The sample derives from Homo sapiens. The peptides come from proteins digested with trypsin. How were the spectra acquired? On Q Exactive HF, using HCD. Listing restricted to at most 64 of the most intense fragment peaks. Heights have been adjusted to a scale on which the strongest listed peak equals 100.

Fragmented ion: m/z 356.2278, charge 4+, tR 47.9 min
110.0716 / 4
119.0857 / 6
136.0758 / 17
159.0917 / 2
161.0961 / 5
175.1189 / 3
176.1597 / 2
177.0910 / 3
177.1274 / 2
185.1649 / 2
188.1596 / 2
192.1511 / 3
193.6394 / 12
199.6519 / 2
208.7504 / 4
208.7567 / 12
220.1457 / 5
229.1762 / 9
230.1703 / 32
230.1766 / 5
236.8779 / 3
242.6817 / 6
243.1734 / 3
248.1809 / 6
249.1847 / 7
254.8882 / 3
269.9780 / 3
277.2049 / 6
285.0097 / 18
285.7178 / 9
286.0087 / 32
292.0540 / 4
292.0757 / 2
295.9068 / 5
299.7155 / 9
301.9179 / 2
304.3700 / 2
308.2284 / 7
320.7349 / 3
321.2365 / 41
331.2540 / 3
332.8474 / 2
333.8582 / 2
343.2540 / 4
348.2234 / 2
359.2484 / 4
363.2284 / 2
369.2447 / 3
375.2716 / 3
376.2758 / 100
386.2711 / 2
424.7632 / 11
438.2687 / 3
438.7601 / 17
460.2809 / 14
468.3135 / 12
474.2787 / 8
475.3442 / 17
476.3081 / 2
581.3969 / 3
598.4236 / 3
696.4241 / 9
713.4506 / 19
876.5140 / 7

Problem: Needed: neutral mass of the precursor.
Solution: A neutral mass of 1420.882 Da follows from (m/z − 1.00728) × 4.

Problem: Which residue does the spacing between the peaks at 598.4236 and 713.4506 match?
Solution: Subtraction gives 115.0270, which matches the residue mass of aspartate (D) (115.0269).

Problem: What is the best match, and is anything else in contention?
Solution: {"(tmt)-RVIDYAVK(tmt)": "99%"}

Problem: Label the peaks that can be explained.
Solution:
m/z 376.2758: y1+
m/z 475.3442: y2+
m/z 386.2711: b1+
m/z 193.6394: b1++
m/z 243.1734: b2++
m/z 598.4236: b3+
m/z 299.7155: b3++
m/z 713.4506: b4+
m/z 876.5140: b5+
m/z 438.7601: b5++
m/z 474.2787: b6++
m/z 359.2484: y1-NH3+
m/z 460.2809: y6-H2O++
m/z 468.3135: b2-NH3+
m/z 581.3969: b3-NH3+
m/z 696.4241: b4-NH3+
m/z 348.2234: b4-H2O++
m/z 136.0758: imm(Y)
m/z 230.1703: cleaved tag

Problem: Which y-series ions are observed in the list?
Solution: y1 and y2.

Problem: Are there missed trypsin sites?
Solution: 1 found, after R1.